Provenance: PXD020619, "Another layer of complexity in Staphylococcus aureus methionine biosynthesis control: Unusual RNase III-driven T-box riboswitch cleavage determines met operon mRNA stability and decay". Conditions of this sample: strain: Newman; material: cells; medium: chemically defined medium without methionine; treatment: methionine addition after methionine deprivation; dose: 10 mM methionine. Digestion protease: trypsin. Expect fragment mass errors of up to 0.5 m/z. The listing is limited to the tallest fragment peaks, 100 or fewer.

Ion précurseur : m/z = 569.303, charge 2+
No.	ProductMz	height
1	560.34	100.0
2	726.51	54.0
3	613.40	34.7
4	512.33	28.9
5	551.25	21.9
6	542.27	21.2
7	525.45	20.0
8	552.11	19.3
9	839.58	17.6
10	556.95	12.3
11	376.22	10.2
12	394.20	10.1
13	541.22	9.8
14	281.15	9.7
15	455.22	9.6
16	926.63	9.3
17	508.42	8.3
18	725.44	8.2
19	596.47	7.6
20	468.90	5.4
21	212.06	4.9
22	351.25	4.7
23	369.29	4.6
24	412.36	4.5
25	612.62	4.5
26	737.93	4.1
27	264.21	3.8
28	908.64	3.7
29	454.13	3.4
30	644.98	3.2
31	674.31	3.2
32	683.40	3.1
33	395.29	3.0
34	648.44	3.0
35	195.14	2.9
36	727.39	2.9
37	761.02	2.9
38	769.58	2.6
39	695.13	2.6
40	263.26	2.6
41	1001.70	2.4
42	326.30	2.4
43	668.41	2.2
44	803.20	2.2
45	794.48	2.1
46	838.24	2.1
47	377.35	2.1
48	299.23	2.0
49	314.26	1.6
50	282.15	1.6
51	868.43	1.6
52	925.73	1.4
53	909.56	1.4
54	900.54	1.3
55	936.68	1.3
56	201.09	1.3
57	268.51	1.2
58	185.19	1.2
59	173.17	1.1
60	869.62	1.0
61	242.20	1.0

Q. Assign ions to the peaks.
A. 195.14: b2-17, 281.15: b3-18, 299.23: b3, 326.30: y3, 394.20: b4-18, 412.36: b4, 455.22: y4, 508.42: b5-17, 512.33: y10^2, 525.45: b5, 542.27: y5, 560.34: precursor-18^2, 596.47: b6, 613.40: y6, 683.40: b7, 726.51: y7, 727.39: y7 13C, 794.48: b8-18, 839.58: y8, 926.63: y9

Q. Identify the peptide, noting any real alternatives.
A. {"NPSILASENGK(+8.01)": "99%"}

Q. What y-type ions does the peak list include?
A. y3, y4, y5, y6, y7, y8, y9 and y10.

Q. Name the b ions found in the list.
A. b3, b4, b5, b6 and b7.